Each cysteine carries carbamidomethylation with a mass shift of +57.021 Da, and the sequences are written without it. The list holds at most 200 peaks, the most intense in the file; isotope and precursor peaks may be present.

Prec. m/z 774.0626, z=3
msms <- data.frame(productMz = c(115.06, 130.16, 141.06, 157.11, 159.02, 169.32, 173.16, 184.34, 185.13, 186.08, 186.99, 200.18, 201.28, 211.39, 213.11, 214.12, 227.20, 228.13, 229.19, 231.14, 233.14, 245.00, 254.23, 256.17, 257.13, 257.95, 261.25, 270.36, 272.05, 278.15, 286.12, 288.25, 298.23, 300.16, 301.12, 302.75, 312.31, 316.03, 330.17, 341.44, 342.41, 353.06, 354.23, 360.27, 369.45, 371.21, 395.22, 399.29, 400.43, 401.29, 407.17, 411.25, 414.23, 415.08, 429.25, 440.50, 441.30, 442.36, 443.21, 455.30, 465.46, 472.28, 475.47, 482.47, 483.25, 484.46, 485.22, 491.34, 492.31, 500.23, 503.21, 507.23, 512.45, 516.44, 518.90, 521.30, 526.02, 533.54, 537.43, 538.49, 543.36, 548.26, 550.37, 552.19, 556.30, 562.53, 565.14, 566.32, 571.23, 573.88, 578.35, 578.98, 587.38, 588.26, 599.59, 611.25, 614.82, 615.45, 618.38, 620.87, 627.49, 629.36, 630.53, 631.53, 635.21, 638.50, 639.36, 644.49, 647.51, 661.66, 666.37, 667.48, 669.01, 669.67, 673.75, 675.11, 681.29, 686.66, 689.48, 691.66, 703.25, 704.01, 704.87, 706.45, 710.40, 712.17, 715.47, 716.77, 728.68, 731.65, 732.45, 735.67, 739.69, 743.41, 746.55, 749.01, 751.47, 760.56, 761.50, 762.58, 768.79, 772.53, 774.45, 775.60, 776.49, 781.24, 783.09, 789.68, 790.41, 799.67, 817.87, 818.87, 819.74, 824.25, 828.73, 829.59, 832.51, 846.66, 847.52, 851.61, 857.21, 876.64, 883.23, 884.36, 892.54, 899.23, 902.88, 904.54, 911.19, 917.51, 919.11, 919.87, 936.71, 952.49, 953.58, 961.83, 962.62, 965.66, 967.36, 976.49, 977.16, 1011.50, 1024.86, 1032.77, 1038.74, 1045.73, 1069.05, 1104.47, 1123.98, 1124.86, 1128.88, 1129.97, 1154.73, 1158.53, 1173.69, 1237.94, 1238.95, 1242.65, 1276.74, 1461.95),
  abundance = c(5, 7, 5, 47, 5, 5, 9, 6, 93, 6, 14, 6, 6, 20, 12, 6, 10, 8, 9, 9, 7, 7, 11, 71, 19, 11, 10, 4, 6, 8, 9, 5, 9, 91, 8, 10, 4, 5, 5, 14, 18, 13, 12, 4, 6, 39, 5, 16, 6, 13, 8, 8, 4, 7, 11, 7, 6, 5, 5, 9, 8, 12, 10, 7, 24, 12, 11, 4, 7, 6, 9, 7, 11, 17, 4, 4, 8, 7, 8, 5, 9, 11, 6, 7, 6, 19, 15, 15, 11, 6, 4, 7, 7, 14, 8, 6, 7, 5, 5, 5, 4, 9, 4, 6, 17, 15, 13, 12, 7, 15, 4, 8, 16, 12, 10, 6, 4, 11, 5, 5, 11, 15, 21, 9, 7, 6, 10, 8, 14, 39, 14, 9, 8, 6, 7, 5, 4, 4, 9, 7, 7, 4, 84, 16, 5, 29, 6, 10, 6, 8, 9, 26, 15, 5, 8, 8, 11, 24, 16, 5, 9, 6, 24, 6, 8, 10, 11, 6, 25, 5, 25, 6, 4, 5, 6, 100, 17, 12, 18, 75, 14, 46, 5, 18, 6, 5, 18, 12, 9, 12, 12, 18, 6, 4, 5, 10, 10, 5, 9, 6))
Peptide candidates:
  ADLVTEMVGEFPELQGLMGRK - very high, 99%
Mods: none | Molecular formula: C101H166N26O32S2 | Calculated mass: 2319.1603 Da | Matched intensity: 20% | Bond coverage: 12 of 20 | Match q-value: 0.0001 | From protein: Glycine--tRNA ligase beta subunit (glyS, B7KUK7) | Position in protein: 399-419 | Protein's organism: Methylorubrum extorquens | Residues whose order the peaks leave open: A1-D2, F11-P12, E13-L17, G19-K21
Matched peaks:
| m/z | ion |
|---|---|
| 186.99 | b2 |
| 300.16 | b3 |
| 360.27 | y3 |
| 371.21 | a4 or y10-H2O³⁺ |
| 399.29 | b4 |
| 400.43 | b4 iso1 |
| 491.34 | y4 |
| 500.23 | b5 |
| 516.44 | y9²⁺ |
| 629.36 | b6 |
| 630.53 | b6 iso1 |
| 638.50 | y11²⁺ |
| 703.25 | y12²⁺ |
| 731.65 | y13²⁺ |
| 781.24 | y14²⁺ |
| 846.66 | y15²⁺ |
| 911.19 | y16²⁺ |
| 961.83 | y17²⁺ |
| 1011.50 | y18²⁺ |

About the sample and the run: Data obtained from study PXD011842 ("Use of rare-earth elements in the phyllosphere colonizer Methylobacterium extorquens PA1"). Organism(s): Methylorubrum extorquens PA1. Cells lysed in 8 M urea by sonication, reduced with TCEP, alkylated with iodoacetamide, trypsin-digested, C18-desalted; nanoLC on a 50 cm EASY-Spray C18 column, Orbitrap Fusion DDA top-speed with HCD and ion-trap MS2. Conditions of this sample: strain: PA1; material: bacterial cells. Cleaved with trypsin. Spectra were acquired by HCD fragmentation; the instrument was Orbitrap Fusion. Fragment tolerance: 0.5 m/z.